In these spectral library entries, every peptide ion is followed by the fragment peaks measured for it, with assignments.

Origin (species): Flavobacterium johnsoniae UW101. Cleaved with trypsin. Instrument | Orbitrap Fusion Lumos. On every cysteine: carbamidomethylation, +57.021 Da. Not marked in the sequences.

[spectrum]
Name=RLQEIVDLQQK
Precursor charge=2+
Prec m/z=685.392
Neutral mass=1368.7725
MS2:
> 854.471 Th / 100 [b7]
> 1095.613 Th / 49 [b9]
> 967.555 Th / 39 [b8]
> 258.144 Th / 30 [y2-NH3]
> 129.102 Th / 26 [y1-H2O]
> 676.879 Th / 19 [prec-NH3++]
> 147.112 Th / 19 [y1]
> 516.315 Th / 18 [y4]
> 564.324 Th / 17
> 739.448 Th / 16 [b6]
> 1223.669 Th / 14 [b10]
> 640.376 Th / 13 [b5]
> 1067.614 Th / 13 [a9]
> 527.292 Th / 11 [b4]
> 1127.633 Th / 11
> 257.160 Th / 11 [y2-H2O]
> 877.362 Th / 10
> 766.337 Th / 9
> 130.086 Th / 9 [y1-NH3]
> 837.449 Th / 9 [b7-NH3]
> 242.150 Th / 9 [LQ internal]
> 275.170 Th / 8 [y2]
> 178.209 Th / 8
> 1195.669 Th / 8 [y10-H2O]
> 143.118 Th / 7
> 368.193 Th / 7
> 668.364 Th / 7
> 1028.939 Th / 6
> 145.096 Th / 6
> 1283.806 Th / 6
> 334.297 Th / 6
> 247.367 Th / 6
> 240.097 Th / 5
> 799.469 Th / 5
> 201.123 Th / 5
> 358.880 Th / 5
> 149.017 Th / 5
> 197.128 Th / 5
> 171.112 Th / 5
> 173.128 Th / 5
> 149.563 Th / 5
> 160.831 Th / 5
> 146.091 Th / 4
> 160.694 Th / 4
> 145.498 Th / 4
> 135.718 Th / 4
> 141.107 Th / 3
P(correct): 99%

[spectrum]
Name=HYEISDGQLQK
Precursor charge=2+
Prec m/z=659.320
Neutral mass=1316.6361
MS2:
> 129.102 Th / 100 [y1-H2O]
> 301.129 Th / 77 [b2]
> 273.134 Th / 76 [a2]
> 988.440 Th / 52
> 930.393 Th / 49 [b8]
> 1017.520 Th / 48 [y9]
> 1180.582 Th / 39 [y10]
> 258.145 Th / 35 [y2-NH3]
> 412.161 Th / 35 [b3-H2O]
> 775.393 Th / 29 [y7]
> 573.336 Th / 28 [y5]
> 147.112 Th / 24 [y1]
> 888.477 Th / 24 [y8]
> 457.244 Th / 23
> 532.203 Th / 21
> 240.134 Th / 21
> 257.160 Th / 18 [y2-H2O]
> 745.315 Th / 17 [b6]
> 543.257 Th / 17 [b4]
> 1043.473 Th / 16 [b9]
> 430.172 Th / 15 [b3]
> 136.075 Th / 15 [Y immonium]
> 173.092 Th / 14
> 130.086 Th / 14 [y1-NH3]
> 630.280 Th / 12
> 970.431 Th / 11
> 388.255 Th / 11 [y3]
> 275.171 Th / 11 [y2]
> 293.113 Th / 11 [YE internal]
> 515.260 Th / 10 [a4]
> 762.348 Th / 10
> 242.150 Th / 10 [QL internal]
> 201.086 Th / 10
> 695.264 Th / 10
> 501.231 Th / 9
> 802.338 Th / 9 [b7]
> 228.113 Th / 9
> 1000.499 Th / 9 [y9-NH3]
> 650.818 Th / 9
> 294.181 Th / 8
> 688.355 Th / 8 [y6]
> 401.672 Th / 8 [b7++]
> 999.505 Th / 8 [y9-H2O]
> 860.382 Th / 8
> 559.269 Th / 7
> 558.770 Th / 6
> 282.843 Th / 6
> 819.363 Th / 6
> 448.537 Th / 6
> 449.174 Th / 6
> 600.272 Th / 6
> 213.491 Th / 6
> 513.059 Th / 6
> 314.134 Th / 6
> 278.087 Th / 6
> 213.124 Th / 6
> 382.306 Th / 6
> 334.504 Th / 6
> 224.100 Th / 5
> 194.092 Th / 5
> 143.713 Th / 5
> 170.029 Th / 5
> 246.301 Th / 5
> 212.099 Th / 4
P(correct): 90%

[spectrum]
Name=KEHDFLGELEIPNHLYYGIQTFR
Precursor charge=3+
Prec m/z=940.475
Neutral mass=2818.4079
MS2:
> 1047.527 Th / 100 [y8]
> 1508.764 Th / 70 [y12]
> 1160.610 Th / 57 [y9]
> 884.464 Th / 37 [y7]
> 1198.575 Th / 28 [b10]
> 1311.658 Th / 25 [b11]
> 721.400 Th / 20 [y6]
> 1297.672 Th / 18 [y10]
> 1069.531 Th / 13 [b9]
> 956.449 Th / 13 [b8]
> 253.093 Th / 12 [HD internal]
> 1491.735 Th / 12 [y12-NH3]
> 349.162 Th / 11 [PNH internal]
> 175.119 Th / 11 [y1]
> 1411.712 Th / 10 [y11]
> 300.156 Th / 9 [LGE internal]
> 770.384 Th / 9 [b6]
> 844.491 Th / 9
> 251.150 Th / 9 [HL internal]
> 755.390 Th / 8 [y12++ isotope]
> 649.340 Th / 8 [y10++]
> 754.888 Th / 7 [y12++]
> 243.134 Th / 7 [EL internal]
> 1170.588 Th / 7 [a10]
> 400.162 Th / 7 [HDF internal]
> 510.232 Th / 7 [b4]
> 321.167 Th / 7
> 657.301 Th / 7 [b5]
> 1283.657 Th / 7 [a11]
> 212.103 Th / 6 [PN internal]
> 462.245 Th / 6 [IPNH internal]
> 513.246 Th / 6 [HDFL internal]
> 1054.521 Th / 6
> 223.156 Th / 6 [HL-CO internal]
> 429.200 Th / 5 [GELE internal]
> 1522.750 Th / 5 [b13]
> 395.204 Th / 5 [b3]
> 811.426 Th / 5 [y13++]
> 699.311 Th / 5
> 625.311 Th / 5 [PNHLY internal]
> 938.437 Th / 5 [b8-H2O]
> 393.188 Th / 5
> 445.219 Th / 5
> 1030.507 Th / 5 [y8-NH3]
> 664.377 Th / 5 [y5]
> 599.792 Th / 5 [b10++]
> 332.137 Th / 4
> 551.295 Th / 4 [y4]
> 252.110 Th / 4 [NH internal]
> 529.204 Th / 4 [EHDF internal]
> 1026.527 Th / 4
> 304.140 Th / 4
> 258.145 Th / 4 [b2]
> 928.454 Th / 4 [a8]
> 1622.851 Th / 4
> 746.370 Th / 4 [y12-NH3++]
> 534.267 Th / 4 [y4-NH3]
> 410.129 Th / 4
> 215.139 Th / 4 [EL-CO internal]
> 249.099 Th / 4 [EH-H2O internal]
> 434.251 Th / 4
> 742.390 Th / 4 [a6]
> 267.109 Th / 4 [EH internal]
> 1750.878 Th / 4 [y14]
P(correct): 99%